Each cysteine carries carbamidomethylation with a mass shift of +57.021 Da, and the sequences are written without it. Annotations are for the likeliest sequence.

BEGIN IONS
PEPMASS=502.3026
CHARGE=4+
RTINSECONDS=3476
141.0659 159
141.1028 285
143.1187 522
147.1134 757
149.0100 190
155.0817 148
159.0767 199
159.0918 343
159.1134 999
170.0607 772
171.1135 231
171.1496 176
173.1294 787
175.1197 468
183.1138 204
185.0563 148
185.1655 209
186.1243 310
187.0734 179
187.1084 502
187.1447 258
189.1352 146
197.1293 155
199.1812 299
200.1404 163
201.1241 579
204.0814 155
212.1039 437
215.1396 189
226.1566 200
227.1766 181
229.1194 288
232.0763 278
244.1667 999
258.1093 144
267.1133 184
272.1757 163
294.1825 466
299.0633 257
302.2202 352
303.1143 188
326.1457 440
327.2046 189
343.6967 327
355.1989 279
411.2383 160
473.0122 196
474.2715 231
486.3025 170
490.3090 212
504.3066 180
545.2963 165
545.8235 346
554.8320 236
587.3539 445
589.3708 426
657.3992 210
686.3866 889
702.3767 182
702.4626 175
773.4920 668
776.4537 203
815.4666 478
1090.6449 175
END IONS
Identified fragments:
| m/z | ion |
|---|---|
| 147.11 | y1 |
| 186.12 | b2 |
| 343.70 | y6(2+) |
| 504.31 | b10(2+) |
| 545.82 | b11-H2O(2+) |
| 554.83 | b11(2+) |
| 686.39 | y6 |
| 1090.64 | b11-H2O |
Proposed sequence: GKVERPGLGITLVPNNITK (90%)
Modifications: none
Chemical formula: C89H156N26O26
Intensity explained: 16%
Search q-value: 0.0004
Taxon: Kuenenia stuttgartiensis

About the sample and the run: The study covers Candidatus Kuenenia stuttgartensis and Candidatus Brocadia sapporoensis. The study characterises the surface-layer protein glycosylation of anammox bacteria, mainly Ca. Kuenenia stuttgartiensis, using a new untargeted glycoproteomics approach that bins glycan masses from high-resolution shotgun proteomics data. Enrichment culture biomass and a gel-isolated putative surface-layer protein of Ca. Brocadia sapporoensis were analysed. Bead-beating lysis, TCA precipitation, reduction/alkylation, trypsin digestion, HLB desalting, optional ZIC glycopeptide enrichment or in-gel digestion; nanoLC C18 on Q Exactive Plus, DDA top10 (MS2 17K or 140K resolution). Peptides were generated by digestion with trypsin. Fragmentation method: HCD.